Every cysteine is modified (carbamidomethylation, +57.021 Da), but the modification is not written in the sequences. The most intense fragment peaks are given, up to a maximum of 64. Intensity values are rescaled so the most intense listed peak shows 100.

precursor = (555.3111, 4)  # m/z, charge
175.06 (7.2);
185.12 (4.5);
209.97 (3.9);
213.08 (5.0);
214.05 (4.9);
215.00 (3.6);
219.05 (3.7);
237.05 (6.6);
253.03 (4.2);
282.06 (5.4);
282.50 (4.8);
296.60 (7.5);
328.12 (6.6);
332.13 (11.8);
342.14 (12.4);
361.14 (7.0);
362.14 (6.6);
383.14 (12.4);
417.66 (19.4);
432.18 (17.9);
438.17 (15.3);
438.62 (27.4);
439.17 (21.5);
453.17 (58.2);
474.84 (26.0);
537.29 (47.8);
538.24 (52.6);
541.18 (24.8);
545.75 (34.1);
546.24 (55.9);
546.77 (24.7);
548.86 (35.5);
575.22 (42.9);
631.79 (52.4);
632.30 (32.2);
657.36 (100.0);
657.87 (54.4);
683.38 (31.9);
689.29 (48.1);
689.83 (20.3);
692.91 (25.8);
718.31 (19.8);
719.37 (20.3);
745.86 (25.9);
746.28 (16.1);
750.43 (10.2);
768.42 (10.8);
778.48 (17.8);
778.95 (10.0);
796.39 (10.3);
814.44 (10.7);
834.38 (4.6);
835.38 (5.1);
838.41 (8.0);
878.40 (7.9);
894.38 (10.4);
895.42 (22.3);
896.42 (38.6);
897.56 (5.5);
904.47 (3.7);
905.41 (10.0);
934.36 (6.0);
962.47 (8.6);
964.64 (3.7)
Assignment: VHHAFAGNAPLAHVLPPTLQK
Certainty: 0.90
Runners-up: none close
Modifications: none
Calculated monoisotopic mass: 2217.2171 Da
Bond coverage: 9 of 20
Protein's organism: Acidithiobacillus caldus
Annotated peaks: 683.38 (y6), 342.14 (y6^2), 796.39 (y7), 895.42 (y8), 657.36 (y12^2), 692.91 (y13^2), 750.43 (y14^2), 778.95 (y15^2), 814.44 (y16^2), 237.05 (b2), 296.60 (b5^2), 332.13 (b6^2), 834.38 (b8), 417.66 (b8^2), 905.41 (b9), 453.17 (b9^2), 768.42 (b15^2), 219.05 (b2-H2O)

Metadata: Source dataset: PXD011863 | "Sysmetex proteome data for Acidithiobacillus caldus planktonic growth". Source species: Acidithiobacillus caldus. Sample details: material: planktonic cells. The proteins had been digested by trypsin. What were the spectra measured on? LTQ Orbitrap Elite. Fragment masses are of low resolution, good to about 0.5 m/z.